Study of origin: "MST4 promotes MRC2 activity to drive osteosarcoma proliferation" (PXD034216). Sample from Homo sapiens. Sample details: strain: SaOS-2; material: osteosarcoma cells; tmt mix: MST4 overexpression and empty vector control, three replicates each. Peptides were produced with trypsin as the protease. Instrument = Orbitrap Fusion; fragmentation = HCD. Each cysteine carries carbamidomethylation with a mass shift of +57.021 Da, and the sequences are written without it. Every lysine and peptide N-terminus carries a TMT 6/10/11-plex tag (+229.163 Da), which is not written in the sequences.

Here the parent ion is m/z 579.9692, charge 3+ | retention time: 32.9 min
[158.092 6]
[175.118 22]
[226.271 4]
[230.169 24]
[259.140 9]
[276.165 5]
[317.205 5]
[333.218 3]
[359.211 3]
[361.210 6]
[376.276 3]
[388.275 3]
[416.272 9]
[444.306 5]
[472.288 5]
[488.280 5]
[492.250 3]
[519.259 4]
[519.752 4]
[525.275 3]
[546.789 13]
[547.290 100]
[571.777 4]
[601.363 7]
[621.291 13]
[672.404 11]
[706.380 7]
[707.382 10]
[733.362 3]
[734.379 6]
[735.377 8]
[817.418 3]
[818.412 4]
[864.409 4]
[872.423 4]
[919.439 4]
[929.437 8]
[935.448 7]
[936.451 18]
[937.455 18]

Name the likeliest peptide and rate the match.
SVPEDDGHALLAER
Conf.: 0.99
Alternative assignments: none close

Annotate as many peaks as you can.
158.092 → y1-NH3
175.118 → y1
230.169 → intact tag
317.205 → b1
388.275 → a2
416.272 → b2
488.280 → y4
601.363 → y5
672.404 → y6
872.423 → b6
929.437 → b7

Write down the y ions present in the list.
y1, y4, y5 and y6.

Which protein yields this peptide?
A-kinase anchor protein 12 (AKAP12, Q02952), residues 1674 to 1687.